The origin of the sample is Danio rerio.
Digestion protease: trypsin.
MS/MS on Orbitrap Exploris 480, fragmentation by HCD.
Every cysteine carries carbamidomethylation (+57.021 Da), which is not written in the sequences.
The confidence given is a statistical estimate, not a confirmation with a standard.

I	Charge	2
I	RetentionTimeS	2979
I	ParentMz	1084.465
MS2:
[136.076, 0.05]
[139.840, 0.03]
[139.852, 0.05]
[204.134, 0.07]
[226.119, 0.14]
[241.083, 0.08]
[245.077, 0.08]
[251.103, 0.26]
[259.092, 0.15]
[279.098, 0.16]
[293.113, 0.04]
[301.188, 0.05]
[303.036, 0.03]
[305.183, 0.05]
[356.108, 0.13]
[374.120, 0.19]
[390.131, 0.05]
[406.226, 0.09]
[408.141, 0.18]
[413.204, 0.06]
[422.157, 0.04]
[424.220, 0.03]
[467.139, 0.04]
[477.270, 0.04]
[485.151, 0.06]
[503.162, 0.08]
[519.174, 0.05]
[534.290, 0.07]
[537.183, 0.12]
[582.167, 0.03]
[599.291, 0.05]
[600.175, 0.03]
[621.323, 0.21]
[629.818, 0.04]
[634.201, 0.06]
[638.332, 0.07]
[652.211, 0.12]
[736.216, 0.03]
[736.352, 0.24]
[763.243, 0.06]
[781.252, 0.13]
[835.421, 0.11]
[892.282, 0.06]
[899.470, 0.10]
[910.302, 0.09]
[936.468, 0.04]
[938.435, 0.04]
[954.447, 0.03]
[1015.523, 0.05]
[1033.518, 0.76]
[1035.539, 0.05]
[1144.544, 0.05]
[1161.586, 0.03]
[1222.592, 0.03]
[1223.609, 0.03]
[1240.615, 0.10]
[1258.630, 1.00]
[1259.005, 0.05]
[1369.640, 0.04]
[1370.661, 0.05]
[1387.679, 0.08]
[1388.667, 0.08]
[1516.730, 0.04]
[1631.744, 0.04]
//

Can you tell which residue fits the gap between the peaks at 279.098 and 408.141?
That is a gap of 129.043, so it matches glutamate (E) (residue mass 129.043).

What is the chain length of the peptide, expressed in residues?
Its length is 20 residues.

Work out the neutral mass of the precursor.
2166.915 Da, calculated as (m/z − 1.00728) × 2.

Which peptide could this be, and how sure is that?
DYEEDEEPQPTVDSGATTGK
ID confidence: 99%

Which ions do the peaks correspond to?
imm Y 136.076, y_2 204.134, internal PQ 226.119, internal EE-H2O 241.083, internal ED 245.077, a_2 251.103, internal EE 259.092, b_2 279.098, internal YE 293.113, y_3 305.183, internal EED-H2O 356.108, internal EED 374.120, b_3-H2O 390.131, y_4 406.226, b_3 408.141, internal PTVD 413.204, internal YEE 422.157, internal PQPT 424.220, y_5 477.270, internal EEDE 503.162, b_4-H2O 519.174, y_6 534.290, b_4 537.183, y_7 621.323, y_13^2+ 629.818, b_5-H2O 634.201, b_5 652.211, y_8 736.352, b_6-H2O 763.243, b_6 781.252, y_9 835.421, b_7-H2O 892.282, b_7 910.302, y_10 936.468, y_11 1033.518, y_12-NH3 1144.544, y_12 1161.586, y_13-H2O 1240.615, y_13 1258.630, y_14-NH3 1370.661, y_14 1387.679, y_15 1516.730, y_16 1631.744